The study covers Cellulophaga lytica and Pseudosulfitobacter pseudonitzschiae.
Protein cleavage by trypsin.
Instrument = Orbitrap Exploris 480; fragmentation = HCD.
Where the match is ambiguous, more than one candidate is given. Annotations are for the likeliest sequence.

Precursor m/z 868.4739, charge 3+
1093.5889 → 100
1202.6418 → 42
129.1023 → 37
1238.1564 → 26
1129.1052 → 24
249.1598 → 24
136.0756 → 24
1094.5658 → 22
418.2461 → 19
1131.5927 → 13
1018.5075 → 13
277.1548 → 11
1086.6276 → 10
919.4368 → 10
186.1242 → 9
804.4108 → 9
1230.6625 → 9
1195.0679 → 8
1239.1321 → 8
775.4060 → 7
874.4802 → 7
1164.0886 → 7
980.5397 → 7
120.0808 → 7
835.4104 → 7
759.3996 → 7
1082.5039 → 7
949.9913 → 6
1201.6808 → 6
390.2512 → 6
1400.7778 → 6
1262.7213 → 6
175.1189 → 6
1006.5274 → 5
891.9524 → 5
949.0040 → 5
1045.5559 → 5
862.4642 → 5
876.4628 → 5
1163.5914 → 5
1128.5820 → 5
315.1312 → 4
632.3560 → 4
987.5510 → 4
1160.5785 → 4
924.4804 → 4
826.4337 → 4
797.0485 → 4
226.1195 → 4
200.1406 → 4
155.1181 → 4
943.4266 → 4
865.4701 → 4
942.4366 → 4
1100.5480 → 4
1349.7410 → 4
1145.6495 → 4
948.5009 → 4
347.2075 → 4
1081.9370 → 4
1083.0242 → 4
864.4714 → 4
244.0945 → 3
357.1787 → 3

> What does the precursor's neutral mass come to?
Neutral mass: 2602.400 Da; formula: (m/z − 1.00728) × 3.

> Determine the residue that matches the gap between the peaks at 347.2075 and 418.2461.
The residue matching the gap of 71.0386 is alanine (A), residue mass 71.0371.

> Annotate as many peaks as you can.
  175.1189 y1+
  775.4060 y6+
  874.4802 y7+
  987.5510 y8+
  1086.6276 y9+
  1201.6808 y10+
  980.5397 y16++
  1093.5889 y18++
  1129.1052 y19++
  1202.6418 y20++
  1238.1564 y21++
  200.1406 b2+
  347.2075 b3+
  418.2461 b4+
  759.3996 b13++
  865.4701 b15++
  1045.5559 b18++
  390.2512 a4+
  862.4642 precursor-H2O+++
  120.0808 imm. F

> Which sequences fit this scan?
{"KAFAPEFLNRIDDVIVFNPLER": "very high, 99%"}